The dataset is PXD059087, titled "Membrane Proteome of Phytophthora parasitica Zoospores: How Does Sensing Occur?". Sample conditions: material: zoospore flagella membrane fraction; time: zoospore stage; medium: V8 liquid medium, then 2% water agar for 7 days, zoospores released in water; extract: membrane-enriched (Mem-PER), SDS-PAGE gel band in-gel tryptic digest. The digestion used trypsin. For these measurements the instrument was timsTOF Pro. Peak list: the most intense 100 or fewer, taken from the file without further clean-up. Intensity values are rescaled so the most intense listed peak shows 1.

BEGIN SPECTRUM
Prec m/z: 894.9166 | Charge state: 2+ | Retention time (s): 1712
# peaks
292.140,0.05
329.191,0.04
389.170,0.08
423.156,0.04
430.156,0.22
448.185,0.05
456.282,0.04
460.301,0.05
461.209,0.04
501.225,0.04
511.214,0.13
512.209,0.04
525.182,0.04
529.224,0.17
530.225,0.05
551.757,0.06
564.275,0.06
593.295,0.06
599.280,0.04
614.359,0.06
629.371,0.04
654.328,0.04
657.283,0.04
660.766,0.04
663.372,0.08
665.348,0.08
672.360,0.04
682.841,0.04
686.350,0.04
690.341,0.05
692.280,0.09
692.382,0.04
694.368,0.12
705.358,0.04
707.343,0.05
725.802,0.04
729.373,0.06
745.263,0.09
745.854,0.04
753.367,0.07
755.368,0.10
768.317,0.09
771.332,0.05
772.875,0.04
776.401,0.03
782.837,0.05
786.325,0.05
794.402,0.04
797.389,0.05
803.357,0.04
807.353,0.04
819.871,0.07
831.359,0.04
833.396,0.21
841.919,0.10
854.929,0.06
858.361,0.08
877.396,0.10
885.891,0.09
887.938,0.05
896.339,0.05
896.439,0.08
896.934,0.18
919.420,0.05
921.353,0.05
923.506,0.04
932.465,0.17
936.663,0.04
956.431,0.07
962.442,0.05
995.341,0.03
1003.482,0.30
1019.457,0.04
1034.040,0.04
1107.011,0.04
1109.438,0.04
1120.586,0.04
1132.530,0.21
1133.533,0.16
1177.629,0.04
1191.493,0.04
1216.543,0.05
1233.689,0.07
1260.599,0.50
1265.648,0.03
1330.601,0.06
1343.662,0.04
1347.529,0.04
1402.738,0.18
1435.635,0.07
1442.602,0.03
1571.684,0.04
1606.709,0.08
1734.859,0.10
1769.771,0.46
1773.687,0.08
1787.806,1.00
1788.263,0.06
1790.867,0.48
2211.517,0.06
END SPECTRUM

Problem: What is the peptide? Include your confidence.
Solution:
- EDANVQQ(+0.98)AVDEELEAK (0.99)

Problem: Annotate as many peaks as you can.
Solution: 833.396 y7 | 932.465 y8 | 1003.482 y9 | 1132.530 y10 | 1260.599 y11 | 772.875 y14++ | 430.156 b4 | 529.224 b5 | 657.283 b6 | 786.325 b7 | 956.431 b9 | 1442.602 b13 | 1571.684 b14 | 511.214 b5-H2O | 768.317 b7-H2O | 885.891 precursor-H2O++ | 530.225 b5 iso1 | 1133.533 y10 iso1

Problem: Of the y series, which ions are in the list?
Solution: y7, y8, y9, y10, y11 and y14.